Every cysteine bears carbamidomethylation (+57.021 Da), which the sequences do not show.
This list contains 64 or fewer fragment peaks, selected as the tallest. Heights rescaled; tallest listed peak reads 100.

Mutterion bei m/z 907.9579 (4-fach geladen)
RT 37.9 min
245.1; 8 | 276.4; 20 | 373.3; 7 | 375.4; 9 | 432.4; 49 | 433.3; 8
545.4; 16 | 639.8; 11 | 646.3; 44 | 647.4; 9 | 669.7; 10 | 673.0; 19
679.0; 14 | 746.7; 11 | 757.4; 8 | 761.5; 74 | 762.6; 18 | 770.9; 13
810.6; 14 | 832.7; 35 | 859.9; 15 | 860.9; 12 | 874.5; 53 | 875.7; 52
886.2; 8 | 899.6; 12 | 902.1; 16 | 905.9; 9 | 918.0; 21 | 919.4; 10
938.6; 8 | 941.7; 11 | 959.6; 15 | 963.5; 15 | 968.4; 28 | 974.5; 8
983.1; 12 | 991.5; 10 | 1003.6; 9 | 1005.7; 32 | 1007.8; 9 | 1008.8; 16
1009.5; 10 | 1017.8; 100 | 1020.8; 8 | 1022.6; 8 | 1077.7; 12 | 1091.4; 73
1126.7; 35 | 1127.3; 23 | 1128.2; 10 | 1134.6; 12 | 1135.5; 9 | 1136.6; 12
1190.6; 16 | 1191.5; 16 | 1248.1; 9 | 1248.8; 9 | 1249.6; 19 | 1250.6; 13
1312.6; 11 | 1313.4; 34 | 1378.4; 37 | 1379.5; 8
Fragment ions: {"276.4": "y2", "375.4": "y3", "432.4": "y4", "545.4": "y5", "646.3": "y6", "761.5": "y7", "874.5": "y8", "1134.6": "y10", "1249.6": "y11", "757.4": "b6", "1136.6": "b9", "746.7": "b12++", "810.6": "b13++", "859.9": "b14++", "968.4": "b16++", "1017.8": "b17++", "679.0": "b17+++", "1091.4": "b18++", "1126.7": "b19++", "1190.6": "b20++", "1248.1": "b21++", "832.7": "b21+++", "1312.6": "b22++", "1378.4": "b23++", "919.4": "b23+++", "1008.8": "b17-H2O++", "373.3": "a3", "1005.7": "y9 or y18++", "433.3": "y4 13C", "647.4": "y6 13C", "762.6": "y7 13C", "1135.5": "y10 13C", "1250.6": "y11 13C"}
Peptide candidates: {"VDWAREHLEKQVQVDTVFAQDEMIDTIGVTR": "99%"}
PTMs: none | Elemental formula: C158H250N44O52S | Precursor error: +0.9 ppm | Intensity explained: 66% | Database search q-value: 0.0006 | Organism: Caenorhabditis elegans | Measured neutral mass: 3627.802 Da | Residues whose order the peaks leave open: V1-E6, H7-E9, K10-V12, D15-T16, T30-R31

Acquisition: The analysed material came from Caenorhabditis elegans. Experimental condition: strain: N2; genotype: wild type; material: whole worms; time: young adult; extract: amyloid enrichment (water-recovered, NaCl-precipitated insoluble fraction). Peptides were produced with trypsin as the protease. Fragmentation was carried out by HCD, with Orbitrap Fusion Lumos as the instrument. Low-resolution MS/MS; allow 0.5 m/z on fragment masses.